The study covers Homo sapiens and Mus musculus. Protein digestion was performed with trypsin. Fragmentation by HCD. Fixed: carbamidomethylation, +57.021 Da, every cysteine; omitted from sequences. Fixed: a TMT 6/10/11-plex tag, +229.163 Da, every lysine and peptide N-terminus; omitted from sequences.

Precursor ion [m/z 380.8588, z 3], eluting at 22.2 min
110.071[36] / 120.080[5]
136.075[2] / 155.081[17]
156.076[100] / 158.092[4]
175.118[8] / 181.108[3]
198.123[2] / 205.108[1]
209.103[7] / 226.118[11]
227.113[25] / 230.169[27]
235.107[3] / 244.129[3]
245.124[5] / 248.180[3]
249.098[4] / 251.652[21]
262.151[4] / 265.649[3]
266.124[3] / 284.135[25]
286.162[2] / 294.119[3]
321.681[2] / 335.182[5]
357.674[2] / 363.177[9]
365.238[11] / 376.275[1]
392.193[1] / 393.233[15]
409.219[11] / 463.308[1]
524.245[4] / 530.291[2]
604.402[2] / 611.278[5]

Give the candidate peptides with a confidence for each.
YHSDFSR [very high, 99%]

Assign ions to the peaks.
175.118 (y1 +R) | 262.151 (y2 +S) | 409.219 (y3 +F) | 524.245 (y4 +D) | 611.278 (y5 +S) | 393.233 (b1 +Y) | 530.291 (b2 +H) | 265.649 (b2^2) | 158.092 (y1-NH3) | 245.124 (y2-NH3) | 392.193 (y3-NH3) | 357.674 (b4-H2O^2) | 365.238 (a1) | 110.071 (imm(H)) | 120.080 (imm(F)) | 136.075 (imm(Y)) | 230.169 (whole tag)

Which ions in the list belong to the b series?
b1 and b2.

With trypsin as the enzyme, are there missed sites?
Zero.

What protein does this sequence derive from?
Scaffold attachment factor B1 (Safb, D3YXK2, Mus musculus), residues 758 to 764.

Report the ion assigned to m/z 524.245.
m/z 524.245 represents y4, namely the last 4 residues (DFSR), charge 1+.